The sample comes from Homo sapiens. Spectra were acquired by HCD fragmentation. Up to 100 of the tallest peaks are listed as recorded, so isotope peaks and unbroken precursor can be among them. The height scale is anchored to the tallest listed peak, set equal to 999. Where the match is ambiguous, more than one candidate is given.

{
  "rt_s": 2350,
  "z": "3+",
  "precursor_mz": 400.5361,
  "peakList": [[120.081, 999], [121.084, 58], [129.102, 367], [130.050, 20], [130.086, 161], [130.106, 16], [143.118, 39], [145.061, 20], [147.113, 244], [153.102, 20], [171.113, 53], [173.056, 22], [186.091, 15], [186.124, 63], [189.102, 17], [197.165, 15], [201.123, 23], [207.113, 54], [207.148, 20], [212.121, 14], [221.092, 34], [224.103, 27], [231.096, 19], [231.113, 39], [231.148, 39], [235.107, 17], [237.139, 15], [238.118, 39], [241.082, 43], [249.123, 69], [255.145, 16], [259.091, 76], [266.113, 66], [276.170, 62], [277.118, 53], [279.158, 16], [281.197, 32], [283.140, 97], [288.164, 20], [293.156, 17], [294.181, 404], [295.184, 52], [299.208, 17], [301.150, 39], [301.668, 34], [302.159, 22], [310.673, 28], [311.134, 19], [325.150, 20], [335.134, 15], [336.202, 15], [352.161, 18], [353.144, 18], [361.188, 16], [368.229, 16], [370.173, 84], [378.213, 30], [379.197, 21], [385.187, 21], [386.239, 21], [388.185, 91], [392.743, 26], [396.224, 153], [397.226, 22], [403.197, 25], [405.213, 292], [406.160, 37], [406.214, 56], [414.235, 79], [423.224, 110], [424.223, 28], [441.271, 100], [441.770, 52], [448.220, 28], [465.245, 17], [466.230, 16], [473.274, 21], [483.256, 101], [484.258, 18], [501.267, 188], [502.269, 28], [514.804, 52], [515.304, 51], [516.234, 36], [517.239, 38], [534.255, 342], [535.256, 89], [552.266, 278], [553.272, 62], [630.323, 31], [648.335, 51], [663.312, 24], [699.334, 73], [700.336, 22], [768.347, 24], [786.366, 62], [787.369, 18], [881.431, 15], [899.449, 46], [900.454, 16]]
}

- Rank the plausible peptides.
  DGKLSFEEFK
Assignment confidence: very high, 99%

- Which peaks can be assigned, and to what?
  120.08: F immonium
294.18: y2
129.10: y1-H2O
534.26: y4-H2O
405.21: y3-H2O
552.27: y4
147.11: y1
501.27: b5
130.09: y1-NH3
396.22: b4-H2O
423.22: y3
483.26: b5-H2O
283.14: b3-H2O
535.26: y4-H2O 13C
414.24: b4
259.09: int(EE)
699.33: y5
249.12: int(FE-CO)
186.12: int(GK)
276.17: y2-H2O
786.37: y6
553.27: y4 13C
121.08: F immonium 13C
406.21: y3-H2O 13C
207.11: int(SF-CO)
277.12: int(FE)
295.18: y2 13C
648.34: b6
899.45: y7
241.08: int(EE-H2O)
301.15: b3
406.16: int(FEE)
630.32: b6-H2O
502.27: b5 13C
424.22: y3 13C
201.12: int(LS)
173.06: b2
700.34: y5 13C
397.23: b4-H2O 13C
473.27: a5
386.24: a4
145.06: a2
231.10: int(EE-CO)
787.37: y6 13C
484.26: b5-H2O 13C
299.21: int(GKL)
235.11: int(SF)
900.45: y7 13C
130.11: y1-H2O 13C

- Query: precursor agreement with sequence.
  With a calculated m/z of 400.5363, the error comes to -0.4 ppm.

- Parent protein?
  N-terminal EF-hand calcium-binding protein 1 (NECAB1, Q8N987), residues 43 to 52.

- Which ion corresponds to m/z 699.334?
  Peak m/z 699.334 -> y5: the last 5 residues (FEEFK), charge 1+.